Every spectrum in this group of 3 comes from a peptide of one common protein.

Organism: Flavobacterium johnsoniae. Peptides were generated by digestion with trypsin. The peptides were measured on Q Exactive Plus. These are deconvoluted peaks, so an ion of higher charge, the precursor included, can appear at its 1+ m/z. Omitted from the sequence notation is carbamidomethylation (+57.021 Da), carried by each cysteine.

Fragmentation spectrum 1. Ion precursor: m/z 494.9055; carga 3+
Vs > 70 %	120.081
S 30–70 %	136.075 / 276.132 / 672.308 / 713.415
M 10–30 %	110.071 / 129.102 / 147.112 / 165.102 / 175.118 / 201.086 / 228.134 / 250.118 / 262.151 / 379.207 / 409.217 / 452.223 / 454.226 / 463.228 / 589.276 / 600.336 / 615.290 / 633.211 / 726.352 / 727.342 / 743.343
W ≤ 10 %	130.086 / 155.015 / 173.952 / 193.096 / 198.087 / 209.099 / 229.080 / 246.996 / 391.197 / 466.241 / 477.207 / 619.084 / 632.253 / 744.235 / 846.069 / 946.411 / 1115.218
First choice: LNYFTTAGYNYR [99%]
Peak annotations: imm F 120.081; imm Y 136.075; y1 175.118; b2 228.134; b3 391.197; y3 452.223; y4 615.290; y5 672.308; y6 743.343

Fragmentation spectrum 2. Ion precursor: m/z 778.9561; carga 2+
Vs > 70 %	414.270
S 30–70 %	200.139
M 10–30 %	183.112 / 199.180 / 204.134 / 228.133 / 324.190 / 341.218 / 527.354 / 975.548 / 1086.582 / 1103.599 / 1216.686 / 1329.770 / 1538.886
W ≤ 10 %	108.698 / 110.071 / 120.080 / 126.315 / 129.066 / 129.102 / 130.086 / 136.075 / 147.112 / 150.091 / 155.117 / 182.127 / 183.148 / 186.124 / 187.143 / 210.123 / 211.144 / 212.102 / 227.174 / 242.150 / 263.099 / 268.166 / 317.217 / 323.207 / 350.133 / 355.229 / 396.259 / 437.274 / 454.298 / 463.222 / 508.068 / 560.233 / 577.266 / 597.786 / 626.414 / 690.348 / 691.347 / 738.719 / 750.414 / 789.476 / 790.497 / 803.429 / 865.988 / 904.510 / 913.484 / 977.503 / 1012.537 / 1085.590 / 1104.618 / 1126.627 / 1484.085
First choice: QVLLQADYVLPLGK [99%]
Peak annotations: y1-H2O 129.102; y1-NH3 130.086; imm Y 136.075; y1 147.112; internal LP-CO 183.148; y2-H2O 186.124; internal LL-CO 199.180; a2 200.139; y2 204.134; b2-H2O 210.123; internal LP 211.144; internal LL 227.174; b2 228.133; internal LQ 242.150; internal PLG 268.166; y3 317.217; b3-H2O 323.207; b3-NH3 324.190; b3 341.218; internal ADY 350.133; internal LLQ 355.229; y4-H2O 396.259; y4 414.270; b4-NH3 437.274; b4 454.298; y5 527.354; y6 626.414; b7-H2O 750.414; y7 789.476; y8 904.510; b8-H2O 913.484; y9 975.548; b9-H2O 1012.537; y10-H2O 1085.590; y10-NH3 1086.582; y10 1103.599; y11 1216.686; y12 1329.770

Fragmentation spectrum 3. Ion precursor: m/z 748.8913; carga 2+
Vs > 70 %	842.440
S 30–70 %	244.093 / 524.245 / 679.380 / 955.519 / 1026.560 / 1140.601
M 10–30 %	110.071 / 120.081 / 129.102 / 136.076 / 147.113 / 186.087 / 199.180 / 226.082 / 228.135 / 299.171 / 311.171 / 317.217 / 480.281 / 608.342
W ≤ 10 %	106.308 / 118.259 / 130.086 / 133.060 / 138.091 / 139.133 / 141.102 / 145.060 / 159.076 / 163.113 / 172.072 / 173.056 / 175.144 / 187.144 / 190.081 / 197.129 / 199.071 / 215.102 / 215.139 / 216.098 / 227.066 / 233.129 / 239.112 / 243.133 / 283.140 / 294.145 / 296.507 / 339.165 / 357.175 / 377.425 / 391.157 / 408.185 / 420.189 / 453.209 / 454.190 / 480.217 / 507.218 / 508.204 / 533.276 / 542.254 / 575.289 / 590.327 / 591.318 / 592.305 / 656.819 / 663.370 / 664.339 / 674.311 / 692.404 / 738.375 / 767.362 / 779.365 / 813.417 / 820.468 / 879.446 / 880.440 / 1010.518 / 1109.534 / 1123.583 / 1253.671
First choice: ENINALYAQYGLK [99%]
Peak annotations: y1-H2O 129.102; y1-NH3 130.086; imm Y 136.076; y1 147.113; internal NA 186.087; a2 216.098; b2-H2O 226.082; b2-NH3 227.066; internal NI 228.135; b2 244.093; internal INA 299.171; y3 317.217; b3-H2O 339.165; b3 357.175; internal AQYG 420.189; b4-H2O 453.209; b4-NH3 454.190; y4 480.281; b5-H2O 524.245; b5 542.254; y5-NH3 591.318; y5 608.342; y6 679.380; y7 842.440; y8 955.519; y9 1026.560; y10-NH3 1123.583; y10 1140.601; y11 1253.671

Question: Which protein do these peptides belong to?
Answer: Outer membrane receptor for ferrienterochelin and colicins (SAMN05444388_102341, A0A1M5J1B1).

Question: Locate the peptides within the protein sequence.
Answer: LNYFTTAGYNYR (266-277), QVLLQADYVLPLGK (425-438), ENINALYAQYGLK (478-490).

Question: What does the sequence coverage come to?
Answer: covered=39; length=822 residues; coverage=5%